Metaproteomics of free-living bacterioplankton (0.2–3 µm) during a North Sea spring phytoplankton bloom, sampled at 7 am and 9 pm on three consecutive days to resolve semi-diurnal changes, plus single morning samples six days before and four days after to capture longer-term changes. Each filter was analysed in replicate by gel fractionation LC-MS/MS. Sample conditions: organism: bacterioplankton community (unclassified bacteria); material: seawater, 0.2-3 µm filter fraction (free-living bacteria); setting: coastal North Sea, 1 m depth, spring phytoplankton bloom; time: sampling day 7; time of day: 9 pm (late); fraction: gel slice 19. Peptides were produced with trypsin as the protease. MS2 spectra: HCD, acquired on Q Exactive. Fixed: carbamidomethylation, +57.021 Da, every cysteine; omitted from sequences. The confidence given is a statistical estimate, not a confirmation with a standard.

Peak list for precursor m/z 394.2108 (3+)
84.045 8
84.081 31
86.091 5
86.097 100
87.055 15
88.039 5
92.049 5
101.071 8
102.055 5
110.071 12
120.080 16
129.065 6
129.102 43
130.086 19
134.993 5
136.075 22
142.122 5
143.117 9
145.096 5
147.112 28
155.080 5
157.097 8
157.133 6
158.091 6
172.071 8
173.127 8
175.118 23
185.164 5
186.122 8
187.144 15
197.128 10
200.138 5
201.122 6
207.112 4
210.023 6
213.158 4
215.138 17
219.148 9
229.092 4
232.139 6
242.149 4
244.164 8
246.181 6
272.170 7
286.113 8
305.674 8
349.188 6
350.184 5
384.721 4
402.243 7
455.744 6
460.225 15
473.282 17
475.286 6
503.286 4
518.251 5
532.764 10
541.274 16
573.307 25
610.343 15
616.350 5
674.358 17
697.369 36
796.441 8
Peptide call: VGNNVSHALNR - 99%
PTMs: none | Molecular formula: C48H81N19O16 | Theoretical neutral mass: 1179.6109 Da | Backbone bonds with an ion: 9 of 10 | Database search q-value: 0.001 | Precursor neutral mass: 1179.611 Da | Termini: one end was not made by the enzyme
Ion assignments:
86.097,immonium L/I
87.055,immonium N
110.071,immonium H
129.102,a2
157.097,b2
158.091,y1-NH3
172.071,internal-GN
175.118,y1
229.092,internal-NN
286.113,internal-GNN
305.674,y5^2+
349.188,y6^2+
402.243,y3
455.744,y8^2+
473.282,y4
532.764,y10-NH3^2+
541.274,y10^2+
610.343,y5
697.369,y6
796.441,y7